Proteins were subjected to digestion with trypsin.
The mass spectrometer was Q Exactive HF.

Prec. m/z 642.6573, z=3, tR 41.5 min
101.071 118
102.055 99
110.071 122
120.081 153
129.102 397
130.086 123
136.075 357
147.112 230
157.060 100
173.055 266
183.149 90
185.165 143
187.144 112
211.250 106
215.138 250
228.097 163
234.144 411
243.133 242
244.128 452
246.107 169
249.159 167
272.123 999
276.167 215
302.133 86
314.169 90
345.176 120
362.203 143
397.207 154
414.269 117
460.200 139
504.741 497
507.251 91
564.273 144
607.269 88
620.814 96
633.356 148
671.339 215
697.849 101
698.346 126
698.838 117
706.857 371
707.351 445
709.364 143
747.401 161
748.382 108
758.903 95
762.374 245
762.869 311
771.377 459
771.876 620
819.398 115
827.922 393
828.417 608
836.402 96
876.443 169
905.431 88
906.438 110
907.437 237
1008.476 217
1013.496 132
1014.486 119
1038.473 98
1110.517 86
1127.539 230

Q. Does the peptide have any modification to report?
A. No.

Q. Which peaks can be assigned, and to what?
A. {"147.11": "y1", "234.14": "y2", "362.20": "y3", "633.36": "y6", "747.40": "y7", "876.44": "y8", "1013.50": "y9", "507.25": "y9++", "1127.54": "y10", "564.27": "y10++", "620.81": "y11++", "671.34": "y12++", "706.86": "y13++", "771.38": "y14++", "827.92": "y15++", "173.06": "b2", "272.12": "b3", "129.10": "y1-H2O", "130.09": "y1-NH3", "345.18": "y3-NH3", "1110.52": "y10-NH3", "697.85": "y13-H2O++", "698.35": "y13-NH3++", "762.37": "y14-H2O++", "762.87": "y14-NH3++", "244.13": "a3", "187.14": "int. TI-CO", "215.14": "int. TI", "243.13": "int. IE", "302.13": "int. EAT", "314.17": "int. IEA", "101.07": "imm(Q)", "102.06": "imm(E)", "110.07": "imm(H)", "771.88": "y14++ iso1", "828.42": "y15++ iso1"}

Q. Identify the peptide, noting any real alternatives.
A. DGVIEATINHENGTLQSK
Match confidence: 99%

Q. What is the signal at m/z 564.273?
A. At m/z 564.273: y10++, corresponding to the last 10 residues (NHENGTLQSK), charge 2+.

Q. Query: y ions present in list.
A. y1, y2, y3, y6, y7, y8, y9, y10, y11, y12, y13, y14 and y15.